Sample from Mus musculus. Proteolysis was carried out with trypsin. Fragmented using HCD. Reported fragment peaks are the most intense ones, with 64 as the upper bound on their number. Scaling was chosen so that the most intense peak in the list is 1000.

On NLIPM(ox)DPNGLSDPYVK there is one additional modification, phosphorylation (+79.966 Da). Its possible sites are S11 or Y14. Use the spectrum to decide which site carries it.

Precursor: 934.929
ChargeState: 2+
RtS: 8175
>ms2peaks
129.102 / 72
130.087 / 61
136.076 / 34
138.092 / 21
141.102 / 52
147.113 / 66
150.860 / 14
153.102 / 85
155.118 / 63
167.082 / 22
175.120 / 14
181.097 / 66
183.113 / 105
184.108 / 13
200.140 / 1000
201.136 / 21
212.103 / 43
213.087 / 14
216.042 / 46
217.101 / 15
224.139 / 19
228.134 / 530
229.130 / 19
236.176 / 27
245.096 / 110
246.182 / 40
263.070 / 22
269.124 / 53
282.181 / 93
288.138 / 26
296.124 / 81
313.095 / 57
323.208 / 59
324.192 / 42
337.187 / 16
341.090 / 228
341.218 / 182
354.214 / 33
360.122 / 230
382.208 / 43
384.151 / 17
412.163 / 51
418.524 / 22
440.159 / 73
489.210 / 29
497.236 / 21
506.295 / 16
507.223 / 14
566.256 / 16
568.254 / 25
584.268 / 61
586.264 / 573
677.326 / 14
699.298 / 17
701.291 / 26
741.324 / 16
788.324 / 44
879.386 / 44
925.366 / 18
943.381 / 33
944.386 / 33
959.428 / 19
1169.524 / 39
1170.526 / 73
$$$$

Y14 is the site: NLIPM(ox)DPNGLSDPY(ph)VK. Looking at y3 at 489.210, y4 at 586.264 and y5 at 701.291, the match is with Y14, not with S11.

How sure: very strong, 99%
Peaks accounted for: 129.102 is y1-H2O | 130.087 is y1-NH3 | 136.076 is immonium Y | 147.113 is y1 | 184.108 is internal PN-CO | 200.140 is a2 | 212.103 is internal PN | 213.087 is internal DP | 216.042 is immonium Y(ph) | 217.101 is internal PM(ox)-CO | 228.134 is b2 | 245.096 is internal PM(ox) | 246.182 is y2 | 263.070 is internal M(ox)D | 269.124 is internal PNG | 313.095 is internal PY(ph)-CO | 323.208 is b3-H2O | 324.192 is b3-NH3 | 341.090 is internal PY(ph) | 341.218 is b3 | 360.122 is internal PM(ox)D | 382.208 is internal PNGL | 384.151 is internal DPNG | 440.159 is internal PY(ph)V | 489.210 is y3 | 568.254 is y4-H2O | 584.268 is internal PNGLSD | 586.264 is y4 | 701.291 is y5 | 788.324 is y6 | 1169.524 is y10